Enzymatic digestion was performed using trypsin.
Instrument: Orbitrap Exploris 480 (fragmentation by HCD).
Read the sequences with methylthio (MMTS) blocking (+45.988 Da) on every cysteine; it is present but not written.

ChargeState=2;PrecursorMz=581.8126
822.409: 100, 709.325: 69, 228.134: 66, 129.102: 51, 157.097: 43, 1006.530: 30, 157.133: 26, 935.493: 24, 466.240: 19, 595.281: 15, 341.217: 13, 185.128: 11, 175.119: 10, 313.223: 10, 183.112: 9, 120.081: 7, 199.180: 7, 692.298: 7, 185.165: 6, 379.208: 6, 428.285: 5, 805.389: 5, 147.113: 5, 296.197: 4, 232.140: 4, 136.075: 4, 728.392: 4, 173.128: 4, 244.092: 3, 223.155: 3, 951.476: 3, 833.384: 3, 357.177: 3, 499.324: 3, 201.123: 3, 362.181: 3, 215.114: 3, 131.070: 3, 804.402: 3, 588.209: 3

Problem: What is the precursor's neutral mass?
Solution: It comes to 1161.611 Da, via (m/z − 1.00728) × 2.

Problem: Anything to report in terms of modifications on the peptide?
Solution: Negative.

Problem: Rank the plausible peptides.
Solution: GVAILNESFGR
Reliability: firm, 99%
Other candidates: none

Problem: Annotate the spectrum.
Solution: y1 = 175.119, y2 = 232.140, y3 = 379.208, y4 = 466.240, y5 = 595.281, y6 = 709.325, y7 = 822.409, y8 = 935.493, y9 = 1006.530, b2 = 157.097, b3 = 228.134, b4 = 341.217, y2-NH3 = 215.114, y3-NH3 = 362.181, y6-NH3 = 692.298, y7-H2O = 804.402, y7-NH3 = 805.389, a2 = 129.102, a4 = 313.223, int(AI-CO) = 157.133, int(AI) = 185.128, int(NE) = 244.092, int(LNE) = 357.177, imm. F = 120.081

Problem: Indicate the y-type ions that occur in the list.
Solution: y1, y2, y3, y4, y5, y6, y7, y8 and y9.

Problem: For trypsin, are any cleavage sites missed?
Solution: No site was missed.

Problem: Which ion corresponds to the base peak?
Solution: m/z 822.409 is due to y7, that is, the last 7 residues (LNESFGR), charge 1+.

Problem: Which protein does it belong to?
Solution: Exocyst complex component Sec10 (AXG93_1860s1140, A0A176VHB3), residues 229 to 239; the same sequence is also encoded elsewhere (other genes: 1).